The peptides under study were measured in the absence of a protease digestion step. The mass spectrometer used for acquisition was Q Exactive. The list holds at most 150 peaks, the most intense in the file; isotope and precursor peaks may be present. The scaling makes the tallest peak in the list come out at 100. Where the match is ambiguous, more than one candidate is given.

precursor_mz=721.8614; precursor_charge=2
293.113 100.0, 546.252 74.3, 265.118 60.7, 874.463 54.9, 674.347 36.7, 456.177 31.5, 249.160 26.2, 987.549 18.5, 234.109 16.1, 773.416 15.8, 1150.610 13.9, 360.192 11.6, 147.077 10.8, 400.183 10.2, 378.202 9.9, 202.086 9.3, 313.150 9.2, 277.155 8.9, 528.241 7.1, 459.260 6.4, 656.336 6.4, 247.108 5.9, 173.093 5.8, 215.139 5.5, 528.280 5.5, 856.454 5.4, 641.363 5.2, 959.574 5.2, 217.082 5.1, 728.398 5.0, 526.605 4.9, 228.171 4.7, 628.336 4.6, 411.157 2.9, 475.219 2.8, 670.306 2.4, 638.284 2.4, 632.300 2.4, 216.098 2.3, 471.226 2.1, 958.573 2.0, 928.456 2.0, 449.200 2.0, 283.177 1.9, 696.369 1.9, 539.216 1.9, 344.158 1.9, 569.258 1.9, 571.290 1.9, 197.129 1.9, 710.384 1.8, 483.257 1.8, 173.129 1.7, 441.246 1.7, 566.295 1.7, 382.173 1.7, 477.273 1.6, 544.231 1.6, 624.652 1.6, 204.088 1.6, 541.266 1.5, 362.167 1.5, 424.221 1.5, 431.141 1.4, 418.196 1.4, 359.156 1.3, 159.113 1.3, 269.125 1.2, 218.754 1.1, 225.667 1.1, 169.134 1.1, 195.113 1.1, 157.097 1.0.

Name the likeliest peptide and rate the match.
YEYITVKPSQSQ - near certain, 99%

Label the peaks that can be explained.
y(1) = 147.08; IT-18 internal = 197.13; IT internal = 215.14; y(2)-18 = 216.10; y(2)-17 = 217.08; VK internal = 228.17; y(2) = 234.11; YI-28 internal = 249.16; a(2) = 265.12; YI internal = 277.16; b(2) = 293.11; PSQ internal = 313.15; y(3)-18 = 344.16; y(3) = 362.17; y(7)-18^2 = 378.20; PSQS internal = 400.18; KPSQ internal = 441.25; y(4) = 449.20; b(3) = 456.18; YITV internal = 477.27; y(5)-18 = 528.24; a(4) = 541.27; y(5) = 546.25; b(4) = 569.26; y(6)-18 = 656.34; b(5) = 670.31; y(6) = 674.35; y(7) = 773.42; y(8)-18 = 856.45; y(8) = 874.46; y(9) = 987.55; y(10) = 1150.61